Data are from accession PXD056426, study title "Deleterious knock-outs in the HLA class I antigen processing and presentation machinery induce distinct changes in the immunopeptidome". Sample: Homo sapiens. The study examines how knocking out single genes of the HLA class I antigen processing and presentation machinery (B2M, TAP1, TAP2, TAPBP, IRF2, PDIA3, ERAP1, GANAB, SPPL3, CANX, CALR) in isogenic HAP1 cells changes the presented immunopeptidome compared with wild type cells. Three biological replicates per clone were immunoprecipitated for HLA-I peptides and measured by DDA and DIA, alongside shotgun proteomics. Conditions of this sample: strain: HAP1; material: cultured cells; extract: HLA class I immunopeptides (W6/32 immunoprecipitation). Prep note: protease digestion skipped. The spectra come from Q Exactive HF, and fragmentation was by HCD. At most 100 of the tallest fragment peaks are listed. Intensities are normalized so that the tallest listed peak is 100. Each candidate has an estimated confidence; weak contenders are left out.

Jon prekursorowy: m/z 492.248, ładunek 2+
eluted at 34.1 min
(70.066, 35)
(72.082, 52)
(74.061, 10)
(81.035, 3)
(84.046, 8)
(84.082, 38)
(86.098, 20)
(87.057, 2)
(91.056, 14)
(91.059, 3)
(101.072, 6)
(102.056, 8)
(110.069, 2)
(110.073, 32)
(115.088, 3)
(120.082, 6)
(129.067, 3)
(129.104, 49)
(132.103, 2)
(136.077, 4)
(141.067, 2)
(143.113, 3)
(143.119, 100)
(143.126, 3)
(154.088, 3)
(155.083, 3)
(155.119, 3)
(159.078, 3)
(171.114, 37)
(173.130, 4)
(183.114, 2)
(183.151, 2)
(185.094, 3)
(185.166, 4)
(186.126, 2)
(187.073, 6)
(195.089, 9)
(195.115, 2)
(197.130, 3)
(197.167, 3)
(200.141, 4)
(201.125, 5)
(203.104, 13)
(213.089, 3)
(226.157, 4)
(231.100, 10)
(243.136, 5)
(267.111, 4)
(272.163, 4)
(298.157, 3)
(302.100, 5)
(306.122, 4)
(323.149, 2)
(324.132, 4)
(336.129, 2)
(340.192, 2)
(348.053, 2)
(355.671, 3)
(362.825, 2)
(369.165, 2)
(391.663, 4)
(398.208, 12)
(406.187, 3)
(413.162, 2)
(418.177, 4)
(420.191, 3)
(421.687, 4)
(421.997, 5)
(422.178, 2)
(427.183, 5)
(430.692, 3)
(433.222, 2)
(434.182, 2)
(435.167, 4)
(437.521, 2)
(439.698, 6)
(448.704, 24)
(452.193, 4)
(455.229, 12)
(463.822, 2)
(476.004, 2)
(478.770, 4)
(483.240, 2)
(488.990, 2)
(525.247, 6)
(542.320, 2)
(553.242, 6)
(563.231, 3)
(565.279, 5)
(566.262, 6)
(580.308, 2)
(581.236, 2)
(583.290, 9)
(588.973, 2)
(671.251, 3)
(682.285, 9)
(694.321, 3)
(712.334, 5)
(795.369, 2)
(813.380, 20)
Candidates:
1. AVTEQGHEL | 99%
Mods: none
Molecular formula: C41H66N12O16
Calculated monoisotopic mass: 982.4720 Da
Matched intensity: 54%
Bond coverage: 6 of 8
Organism: Homo sapiens
What each peak is: 72.082 immonium V; 74.061 immonium T; 84.046 immonium E-H2O; 86.098 immonium L/I; 101.072 immonium Q; 102.056 immonium E; 110.073 immonium H; 132.103 y1; 143.119 a2; 171.114 b2; 173.130 internal-VT-CO; 183.114 internal-VT-H2O; 195.089 internal-GH; 201.125 internal-VT; 203.104 internal-TE-CO; 213.089 internal-TE-H2O; 231.100 internal-TE; 243.136 y2-H2O; 267.111 internal-HE; 272.163 b3; 306.122 internal-GHE-H2O; 323.149 internal-QGH; 324.132 internal-GHE; 398.208 y3; 452.193 internal-EQGH; 455.229 y4; 483.240 p-H2O^2+; 565.279 y5-H2O; 566.262 y5-NH3; 583.290 y5; 694.321 y6-H2O; 712.334 y6; 795.369 y7-H2O; 813.380 y7